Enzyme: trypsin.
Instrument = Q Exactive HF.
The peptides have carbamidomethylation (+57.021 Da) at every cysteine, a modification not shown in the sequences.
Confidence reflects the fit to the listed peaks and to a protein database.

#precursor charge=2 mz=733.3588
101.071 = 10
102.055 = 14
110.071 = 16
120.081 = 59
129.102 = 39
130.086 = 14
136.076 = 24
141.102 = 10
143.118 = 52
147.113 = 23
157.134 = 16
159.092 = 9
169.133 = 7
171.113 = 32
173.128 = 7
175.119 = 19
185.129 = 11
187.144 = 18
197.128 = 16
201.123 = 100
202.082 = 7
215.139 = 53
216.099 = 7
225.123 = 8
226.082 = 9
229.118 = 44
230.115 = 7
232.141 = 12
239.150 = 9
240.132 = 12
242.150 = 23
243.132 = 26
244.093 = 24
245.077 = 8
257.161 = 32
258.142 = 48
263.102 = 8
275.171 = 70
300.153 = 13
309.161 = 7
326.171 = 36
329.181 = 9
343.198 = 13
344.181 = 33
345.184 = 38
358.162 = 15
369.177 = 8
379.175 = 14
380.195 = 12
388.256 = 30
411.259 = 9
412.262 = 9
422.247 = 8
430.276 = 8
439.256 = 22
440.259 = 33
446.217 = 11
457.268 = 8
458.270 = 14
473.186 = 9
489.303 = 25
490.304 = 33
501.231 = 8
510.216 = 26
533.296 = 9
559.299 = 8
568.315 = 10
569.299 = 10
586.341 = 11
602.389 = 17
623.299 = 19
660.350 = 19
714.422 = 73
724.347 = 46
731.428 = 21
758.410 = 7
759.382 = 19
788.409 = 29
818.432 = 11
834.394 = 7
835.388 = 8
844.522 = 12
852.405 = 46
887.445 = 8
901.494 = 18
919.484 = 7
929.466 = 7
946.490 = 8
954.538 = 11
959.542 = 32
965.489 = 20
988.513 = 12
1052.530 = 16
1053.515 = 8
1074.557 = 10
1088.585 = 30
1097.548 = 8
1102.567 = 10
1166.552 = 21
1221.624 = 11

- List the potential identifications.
  1) GLENSLQTLMM(ox)GR (probable, 95%)

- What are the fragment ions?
  - immonium Q, 101.071
- immonium E, 102.055
- a2, 143.118
- b2, 171.113
- y1, 175.119
- y2, 232.141
- b3, 300.153
- y3, 379.175
- y4-64, 446.217
- b5, 501.231
- y4, 510.216
- y5-64, 559.299
- y5, 623.299
- y6-64, 660.350
- y6, 724.347
- y7-64, 788.409
- y7-18, 834.394
- y7, 852.405
- y8-64, 901.494
- y8, 965.489
- y9, 1052.530
- y10-64, 1102.567
- y10, 1166.552

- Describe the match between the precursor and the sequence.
  m/z (calc) = 733.3605; error = -2.3 ppm.

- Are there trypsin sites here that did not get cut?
  None.

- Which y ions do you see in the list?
  y1, y2, y3, y4, y5, y6, y7, y8, y9 and y10.